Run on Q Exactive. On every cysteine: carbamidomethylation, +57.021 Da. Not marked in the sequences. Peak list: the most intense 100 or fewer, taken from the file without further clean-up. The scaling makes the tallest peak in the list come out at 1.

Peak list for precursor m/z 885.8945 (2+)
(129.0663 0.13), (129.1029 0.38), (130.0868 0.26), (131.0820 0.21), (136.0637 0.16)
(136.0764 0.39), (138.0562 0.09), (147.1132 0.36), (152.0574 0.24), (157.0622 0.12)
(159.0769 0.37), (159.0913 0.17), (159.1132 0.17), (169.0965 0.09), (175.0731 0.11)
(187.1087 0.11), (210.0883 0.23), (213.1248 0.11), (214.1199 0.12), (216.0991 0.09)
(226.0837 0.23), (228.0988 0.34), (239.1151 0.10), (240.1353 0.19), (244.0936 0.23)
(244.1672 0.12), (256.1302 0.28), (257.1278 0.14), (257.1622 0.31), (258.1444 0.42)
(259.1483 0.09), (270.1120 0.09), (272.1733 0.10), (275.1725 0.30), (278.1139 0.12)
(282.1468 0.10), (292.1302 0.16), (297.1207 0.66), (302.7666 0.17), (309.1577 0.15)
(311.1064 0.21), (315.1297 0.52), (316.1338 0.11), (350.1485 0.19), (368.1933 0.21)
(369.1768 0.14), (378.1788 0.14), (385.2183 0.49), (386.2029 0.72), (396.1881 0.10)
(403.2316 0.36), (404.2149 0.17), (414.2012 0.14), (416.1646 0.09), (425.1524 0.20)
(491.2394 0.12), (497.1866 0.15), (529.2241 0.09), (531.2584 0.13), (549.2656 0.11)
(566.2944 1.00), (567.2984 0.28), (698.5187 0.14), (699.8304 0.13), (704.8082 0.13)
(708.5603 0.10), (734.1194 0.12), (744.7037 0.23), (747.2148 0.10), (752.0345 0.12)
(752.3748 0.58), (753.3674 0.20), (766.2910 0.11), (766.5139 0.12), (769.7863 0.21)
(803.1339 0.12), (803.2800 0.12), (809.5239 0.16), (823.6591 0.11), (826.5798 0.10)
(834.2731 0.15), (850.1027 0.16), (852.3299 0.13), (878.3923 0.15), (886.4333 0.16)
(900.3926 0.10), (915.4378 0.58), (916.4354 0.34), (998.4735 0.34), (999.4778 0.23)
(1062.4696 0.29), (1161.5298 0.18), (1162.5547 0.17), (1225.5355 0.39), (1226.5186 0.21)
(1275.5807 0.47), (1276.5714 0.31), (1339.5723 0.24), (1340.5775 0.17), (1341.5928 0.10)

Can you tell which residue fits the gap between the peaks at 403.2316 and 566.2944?
Gap: 163.0628 | Match: tyrosine (Y) | Residue mass: 163.0633

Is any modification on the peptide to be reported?
Yes, namely oxidation on M8.

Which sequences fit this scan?
#1 ASSSVNYM(+15.99)YWYQQK - 99%

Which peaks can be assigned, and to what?
147.1132 y1 +K, 275.1725 y2 +Q, 403.2316 y3 +Q, 566.2944 y4 +Y, 752.3748 y5 +W, 915.4378 y6 +Y, 1062.4696 y7 +M(+15.99), 1225.5355 y8 +Y, 1339.5723 y9 +N, 159.0769 b2 +AS, 129.1029 y1-18, 130.0868 y1-17, 257.1622 y2-18, 258.1444 y2-17, 385.2183 y3-18, 386.2029 y3-17, 549.2656 y4-17, 998.4735 y7-64, 1161.5298 y8-64, 1275.5807 y9-64, 228.0988 b3-18, 315.1297 b4-18, 414.2012 b5-18, 529.2241 b6-17, 131.0820 a2, 425.1524 internal NYM(+15.99), 497.1866 internal M(+15.99)YW, 136.0764 imm Y, 159.0913 imm W, 259.1483 y2-17 isotope, 316.1338 b4-18 isotope, 567.2984 y4 isotope, 753.3674 y5 isotope, 916.4354 y6 isotope, 999.4778 y7-64 isotope, 1226.5186 y8 isotope, 1276.5714 y9-64 isotope, 1340.5775 y9 isotope, 1341.5928 y9 2nd isotope